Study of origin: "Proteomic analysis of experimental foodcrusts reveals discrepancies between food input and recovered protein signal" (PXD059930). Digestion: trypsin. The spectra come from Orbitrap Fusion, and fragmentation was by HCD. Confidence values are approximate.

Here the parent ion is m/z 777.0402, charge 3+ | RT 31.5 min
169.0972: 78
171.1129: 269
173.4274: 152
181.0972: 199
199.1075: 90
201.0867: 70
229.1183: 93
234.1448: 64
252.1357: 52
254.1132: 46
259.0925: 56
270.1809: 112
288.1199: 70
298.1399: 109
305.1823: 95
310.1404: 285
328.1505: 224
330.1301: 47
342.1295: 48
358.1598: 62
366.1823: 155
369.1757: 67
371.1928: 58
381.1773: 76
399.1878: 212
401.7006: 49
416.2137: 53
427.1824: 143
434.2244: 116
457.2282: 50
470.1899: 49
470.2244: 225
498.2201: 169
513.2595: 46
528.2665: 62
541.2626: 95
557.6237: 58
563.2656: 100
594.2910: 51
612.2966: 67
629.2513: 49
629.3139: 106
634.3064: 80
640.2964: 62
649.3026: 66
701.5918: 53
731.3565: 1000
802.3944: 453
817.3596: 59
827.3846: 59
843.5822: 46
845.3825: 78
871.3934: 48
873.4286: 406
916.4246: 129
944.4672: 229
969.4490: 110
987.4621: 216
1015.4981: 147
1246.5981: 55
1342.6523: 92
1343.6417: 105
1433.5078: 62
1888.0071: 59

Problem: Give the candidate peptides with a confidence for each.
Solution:
* AVVEETSEAAPTEAAAAPAEEASK - 99%

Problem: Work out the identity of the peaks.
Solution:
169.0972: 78 [AP internal]
171.1129: 269 [b2]
173.4274: 152 [?]
181.0972: 199 [PT-H2O internal]
199.1075: 90 [PT internal]
201.0867: 70 [EA internal]
229.1183: 93 [VE internal]
234.1448: 64 [y2]
252.1357: 52 [?]
254.1132: 46 [?]
259.0925: 56 [EE internal]
270.1809: 112 [b3]
288.1199: 70 [SEA internal]
298.1399: 109 [PAE internal]
305.1823: 95 [y3]
310.1404: 285 [PTE-H2O internal]
328.1505: 224 [PTE internal]
330.1301: 47 [AEE internal]
342.1295: 48 [?]
358.1598: 62 [VEE internal]
366.1823: 155 [y7++]
369.1757: 67 [EAAP internal]
371.1928: 58 [?]
381.1773: 76 [?]
399.1878: 212 [APTE internal]
401.7006: 49 [y8++]
416.2137: 53 [y4-H2O]
427.1824: 143 [PAEE internal]
434.2244: 116 [y4]
457.2282: 50 [VVEE internal]
470.1899: 49 [?]
470.2244: 225 [PTEAA internal]
498.2201: 169 [PAEEA internal]
513.2595: 46 [?]
528.2665: 62 [b5]
541.2626: 95 [PTEAAA internal]
557.6237: 58 [?]
563.2656: 100 [y5]
594.2910: 51 [?]
612.2966: 67 [?]
629.2513: 49 [?]
629.3139: 106 [b6]
634.3064: 80 [y6]
640.2964: 62 [?]
649.3026: 66 [?]
701.5918: 53 [?]
731.3565: 1000 [y7]
802.3944: 453 [y8]
817.3596: 59 [?]
827.3846: 59 [b8-H2O]
843.5822: 46 [?]
845.3825: 78 [b8]
871.3934: 48 [?]
873.4286: 406 [y9]
916.4246: 129 [b9]
944.4672: 229 [y10]
969.4490: 110 [b10-H2O]
987.4621: 216 [b10]
1015.4981: 147 [y11]
1246.5981: 55 [?]
1342.6523: 92 [y14]
1343.6417: 105 [?]
1433.5078: 62 [?]
1888.0071: 59 [?]

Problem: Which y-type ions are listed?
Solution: y2, y3, y4, y5, y6, y7, y8, y9, y10, y11 and y14.

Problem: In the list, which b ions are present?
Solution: b2, b3, b5, b6, b8, b9 and b10.